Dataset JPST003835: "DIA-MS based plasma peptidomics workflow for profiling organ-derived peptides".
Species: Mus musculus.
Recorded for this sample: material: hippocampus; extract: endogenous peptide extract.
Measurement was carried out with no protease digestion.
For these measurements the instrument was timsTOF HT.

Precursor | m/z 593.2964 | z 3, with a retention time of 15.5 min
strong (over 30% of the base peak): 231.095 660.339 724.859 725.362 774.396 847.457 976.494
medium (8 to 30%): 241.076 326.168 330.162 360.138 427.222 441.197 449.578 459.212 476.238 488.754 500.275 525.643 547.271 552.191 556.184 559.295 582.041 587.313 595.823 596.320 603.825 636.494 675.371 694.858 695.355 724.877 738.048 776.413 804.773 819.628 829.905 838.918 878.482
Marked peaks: 476.238 is y4, 547.271 is y5 +A, 675.371 is y6 +K, 776.413 is y7 +T, 847.457 is y8 +A, 976.494 is y9 +E, 488.754 is y9^2, 595.823 is y11^2 +TI, 660.339 is y12^2 +E, 724.859 is y13^2 +E, 774.396 is y14^2 +V, 838.918 is y15^2 +E, 231.095 is b2 +TE, 330.162 is b3 +V, 459.212 is b4 +E, 587.313 is y11-NH3^2, 829.905 is y15-H2O^2, 441.197 is b4-H2O, 596.320 is y11^2+i, 725.362 is y13^2+i
Candidate: TEVEETIEATKAEEAK
Certainty: near certain, 99%
Mods: none
Formula: C74H124N18O32
Calculated monoisotopic mass: 1776.8629 Da
Precursor mass error: +2.5 ppm
Explained intensity: 74%
Bond coverage: 11 of 15
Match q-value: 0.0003
Protein's organism: Mus musculus
Observed mass: 1776.867 Da
Residues whose order the peaks leave open: T6-I7, E13-K16